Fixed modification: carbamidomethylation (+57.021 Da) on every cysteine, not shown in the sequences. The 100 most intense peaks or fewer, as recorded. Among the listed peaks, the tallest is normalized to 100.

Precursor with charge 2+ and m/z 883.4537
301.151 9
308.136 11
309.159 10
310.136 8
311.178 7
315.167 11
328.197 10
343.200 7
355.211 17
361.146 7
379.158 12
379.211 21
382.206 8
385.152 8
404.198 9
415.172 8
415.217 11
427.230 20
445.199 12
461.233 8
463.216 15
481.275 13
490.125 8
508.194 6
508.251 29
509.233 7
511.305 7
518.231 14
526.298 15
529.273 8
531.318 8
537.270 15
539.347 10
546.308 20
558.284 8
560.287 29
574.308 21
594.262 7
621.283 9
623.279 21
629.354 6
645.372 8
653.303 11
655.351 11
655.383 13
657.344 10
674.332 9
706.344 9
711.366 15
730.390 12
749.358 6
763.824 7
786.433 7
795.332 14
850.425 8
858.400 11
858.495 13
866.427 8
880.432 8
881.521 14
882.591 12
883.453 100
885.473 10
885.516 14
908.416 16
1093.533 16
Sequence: LGGGAAFVGKLGDDEFGR
Confidence in the match: 99%
Formula: C78H120N22O25; Precursor mass error: +7.6 ppm; Measured neutral mass: 1764.893 Da
Annotated peaks:
379.211,y3
427.230,b6
508.251,y4
546.308,a7
574.308,b7
623.279,y5
655.351,b8-H2O
730.390,b9
795.332,y7
858.495,b10
883.453,parent++
908.416,y8
1093.533,y10

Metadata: organism=Hordeum vulgare. Formaldehyde-fixed flow-sorted chromosomes were decrosslinked by heat, DNA digested by nuclease, proteins digested with trypsin in-gel or in-solution, peptides fractionated by SCX or reversed-phase microgradient, then nanoLC-MS/MS on a maXis UHR-Q-TOF, top-5 data-dependent CID. The sample: strain: Morex. Digestion of the proteins employed trypsin. What were the spectra measured on? maXis.